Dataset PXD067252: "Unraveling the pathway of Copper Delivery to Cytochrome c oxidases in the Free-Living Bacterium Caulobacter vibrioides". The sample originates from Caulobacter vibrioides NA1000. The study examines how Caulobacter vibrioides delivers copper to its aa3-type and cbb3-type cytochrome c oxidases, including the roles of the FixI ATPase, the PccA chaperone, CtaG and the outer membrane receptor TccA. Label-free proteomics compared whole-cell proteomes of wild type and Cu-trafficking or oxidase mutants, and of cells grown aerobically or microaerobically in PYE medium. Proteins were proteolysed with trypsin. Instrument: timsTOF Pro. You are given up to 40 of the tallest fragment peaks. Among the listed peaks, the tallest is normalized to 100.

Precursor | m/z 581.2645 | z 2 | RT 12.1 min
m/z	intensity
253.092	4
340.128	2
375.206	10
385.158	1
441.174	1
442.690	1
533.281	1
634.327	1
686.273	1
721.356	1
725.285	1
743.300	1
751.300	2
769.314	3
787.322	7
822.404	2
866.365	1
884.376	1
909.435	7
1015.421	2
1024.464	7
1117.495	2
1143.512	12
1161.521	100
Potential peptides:
- HDSTSTGTPMK 0.99
Formula: C46H76N14O19S; Monoisotopic mass: 1160.5132 Da; Precursor error: +1.1 ppm; Cleavages seen: 10 of 10; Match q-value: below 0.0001; From protein: S-formylglutathione hydrolase (CCNA_02600, A0A0H3CB24); Precursor neutral mass: 1160.514 Da; Order taken from the database: none
Peak assignments:
253.09: b_2
340.13: b_3
375.21: y_3
385.16: b_8-H2O++
441.17: b_4
442.69: b_9++
533.28: y_5
634.33: y_6
686.27: b_7
721.36: y_7
769.31: b_8-H2O
787.32: b_8
822.40: y_8
866.37: b_9-H2O
884.38: b_9
909.44: y_9
1015.42: b_10
1024.46: y_10
1161.52: prec